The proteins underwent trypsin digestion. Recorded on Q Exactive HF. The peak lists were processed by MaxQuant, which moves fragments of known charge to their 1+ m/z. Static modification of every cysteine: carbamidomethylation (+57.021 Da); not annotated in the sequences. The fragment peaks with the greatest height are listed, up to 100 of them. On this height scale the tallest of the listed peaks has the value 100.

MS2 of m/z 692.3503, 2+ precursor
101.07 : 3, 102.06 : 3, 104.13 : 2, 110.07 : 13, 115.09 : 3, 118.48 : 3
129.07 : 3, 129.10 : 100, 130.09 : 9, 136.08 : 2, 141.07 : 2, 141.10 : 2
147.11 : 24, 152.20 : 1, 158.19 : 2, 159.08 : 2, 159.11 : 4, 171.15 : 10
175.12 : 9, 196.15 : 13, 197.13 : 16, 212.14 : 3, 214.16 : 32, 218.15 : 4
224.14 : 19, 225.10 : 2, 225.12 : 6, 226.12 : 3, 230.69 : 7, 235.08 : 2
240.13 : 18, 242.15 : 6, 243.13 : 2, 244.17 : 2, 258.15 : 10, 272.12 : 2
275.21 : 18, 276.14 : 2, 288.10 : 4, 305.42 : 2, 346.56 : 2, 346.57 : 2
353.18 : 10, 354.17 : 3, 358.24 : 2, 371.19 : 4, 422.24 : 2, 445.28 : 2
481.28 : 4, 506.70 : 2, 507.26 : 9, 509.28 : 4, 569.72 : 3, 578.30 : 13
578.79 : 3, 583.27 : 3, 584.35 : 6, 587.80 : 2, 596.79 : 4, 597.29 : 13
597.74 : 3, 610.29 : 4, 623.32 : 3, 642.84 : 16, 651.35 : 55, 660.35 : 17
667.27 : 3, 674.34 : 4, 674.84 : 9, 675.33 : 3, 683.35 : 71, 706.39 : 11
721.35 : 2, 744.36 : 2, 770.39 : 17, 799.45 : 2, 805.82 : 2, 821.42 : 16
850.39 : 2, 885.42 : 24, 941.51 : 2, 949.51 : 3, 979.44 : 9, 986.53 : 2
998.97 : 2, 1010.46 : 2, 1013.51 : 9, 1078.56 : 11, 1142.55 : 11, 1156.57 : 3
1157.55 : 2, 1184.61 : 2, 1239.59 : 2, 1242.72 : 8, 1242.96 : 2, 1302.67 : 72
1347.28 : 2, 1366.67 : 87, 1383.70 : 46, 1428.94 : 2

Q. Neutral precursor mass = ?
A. 1382.686 Da, where the mass equals 2 times (m/z − 1.00728).

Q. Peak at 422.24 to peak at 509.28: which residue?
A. The gap comes to 87.04. The residue that fits is serine (S), residue mass 87.03.

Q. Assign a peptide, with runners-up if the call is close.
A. {"QLEKDFNSM[Oxidation]KK": "near certain"}

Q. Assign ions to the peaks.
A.
  101.07 a1
  102.06 imm(E)
  129.10 y1-18
  130.09 y1-17
  147.11 y1
  214.16 a2
  224.14 b2-18
  225.12 b2-17
  242.15 b2
  275.21 y2
  353.18 b3-18
  354.17 b3-17
  358.24 y3-64
  371.19 b3
  422.24 y3
  445.28 y4-64
  481.28 b4-18
  507.26 y8^2
  509.28 y4
  597.29 b5-17
  610.29 b10-18^2
  623.32 y5
  660.35 prec-64^2
  683.35 prec-18^2
  706.39 y6-64
  744.36 b6-17
  770.39 y6
  821.42 y7-64
  885.42 y7
  949.51 y8-64
  1013.51 y8
  1078.56 y9-64
  1142.55 y9
  1383.70 prec

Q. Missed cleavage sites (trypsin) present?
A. 2, after K4 and K10.

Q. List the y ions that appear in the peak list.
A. y1, y2, y3, y4, y5, y6, y7, y8 and y9.

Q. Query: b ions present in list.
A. b2 and b3.